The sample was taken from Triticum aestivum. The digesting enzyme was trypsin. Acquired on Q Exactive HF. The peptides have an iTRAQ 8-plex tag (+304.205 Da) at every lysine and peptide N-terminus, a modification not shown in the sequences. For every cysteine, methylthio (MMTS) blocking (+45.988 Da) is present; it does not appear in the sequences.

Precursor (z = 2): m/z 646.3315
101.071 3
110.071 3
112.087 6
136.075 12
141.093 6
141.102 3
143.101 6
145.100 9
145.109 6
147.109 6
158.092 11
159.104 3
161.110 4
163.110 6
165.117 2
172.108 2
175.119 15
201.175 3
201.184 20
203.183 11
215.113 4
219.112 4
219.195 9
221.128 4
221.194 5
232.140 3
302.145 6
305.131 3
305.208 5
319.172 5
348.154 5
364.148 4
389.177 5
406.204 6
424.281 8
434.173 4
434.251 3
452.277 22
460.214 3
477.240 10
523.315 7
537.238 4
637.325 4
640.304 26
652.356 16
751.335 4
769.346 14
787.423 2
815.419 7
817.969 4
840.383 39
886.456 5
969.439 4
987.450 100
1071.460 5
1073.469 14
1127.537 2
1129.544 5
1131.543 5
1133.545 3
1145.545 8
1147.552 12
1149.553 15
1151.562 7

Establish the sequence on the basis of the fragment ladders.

With m/z 646.3315 and charge 2+, the precursor has a neutral mass of 1290.648 Da.

y series, C-terminal end first, starting from the mass of water plus a proton (19.018):
y1 175.119: +156.101 = R
y2 232.140: +57.021 = G
y3 319.172: +87.032 = S
y4 406.204: +87.032 = S
y5 477.240: +71.036 = A
y6 640.304: +163.064 = Y
y7 769.346: +129.042 = E
y8 840.383: +71.037 = A
Last y -> MH+ (whole peptide): 451.27 = F with the terminal +304.21

The b-ion series, read from the N-terminus, with a start of 1.007 (one proton):
b1 452.277: +451.270 = F with the terminal +304.21
b2 523.315: +71.038 = A
b3 652.356: +129.041 = E
b4 815.419: +163.063 = Y
b5 886.456: +71.037 = A

The assignment is FAEYASSGR, and calculation gives its mass as 1290.651 Da.

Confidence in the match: almost certain
Explained peaks:
  175.119 y1
  232.140 y2
  319.172 y3
  406.204 y4
  477.240 y5
  640.304 y6
  769.346 y7
  840.383 y8
  452.277 b1
  523.315 b2
  652.356 b3
  815.419 b4
  886.456 b5
  158.092 y1-NH3
  215.113 y2-NH3
  302.145 y3-NH3
  389.177 y4-NH3
  460.214 y5-NH3
  751.335 y7-H2O
  424.281 a1
  787.423 a4
  637.325 p-H2O++
  364.148 int(AEY)
  112.087 imm(R-NH3)
  136.075 imm(Y)